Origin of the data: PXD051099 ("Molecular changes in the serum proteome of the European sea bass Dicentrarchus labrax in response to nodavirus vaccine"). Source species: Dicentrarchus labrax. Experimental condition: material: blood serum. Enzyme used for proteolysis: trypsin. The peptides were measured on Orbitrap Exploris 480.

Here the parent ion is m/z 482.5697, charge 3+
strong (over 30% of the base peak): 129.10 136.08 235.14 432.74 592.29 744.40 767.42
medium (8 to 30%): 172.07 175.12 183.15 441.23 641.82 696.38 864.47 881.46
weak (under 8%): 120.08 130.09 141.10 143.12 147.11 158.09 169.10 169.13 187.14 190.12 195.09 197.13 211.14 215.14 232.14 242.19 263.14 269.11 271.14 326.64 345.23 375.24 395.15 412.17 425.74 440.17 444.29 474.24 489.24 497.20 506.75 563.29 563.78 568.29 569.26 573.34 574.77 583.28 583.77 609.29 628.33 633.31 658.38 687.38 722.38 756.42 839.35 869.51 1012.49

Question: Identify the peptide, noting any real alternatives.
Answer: YVGNMHGNEVLGR [0.99]

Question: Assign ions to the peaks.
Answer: 136.08: imm(Y); 235.14: a2; 744.40: y7; 592.29: y11 2+; 441.23: y8 2+; 881.46: y8; 641.82: y12 2+; 172.07: internal GN; 175.12: y1; 583.77: y11-NH3 2+; 506.75: y9 2+; 345.23: y3; 687.38: y6; 263.14: b2; 232.14: y2; 444.29: y4; 440.17: internal GNMH; 583.28: y11-H2O 2+; 271.14: internal VGN; 158.09: y1-NH3; 269.11: internal MH; 563.78: y10 2+; 633.31: y12-NH3 2+; 195.09: internal HG

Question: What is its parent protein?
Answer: Carboxypeptidase E (cpn1, A0A8C4DKV8), residues 85 to 97.

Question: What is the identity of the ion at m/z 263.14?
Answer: mz=263.14; ion=b2; description=the first 2 residues (YV), charge 1+

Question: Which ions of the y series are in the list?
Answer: y1, y2, y3, y4, y6, y7, y8, y9, y10, y11 and y12.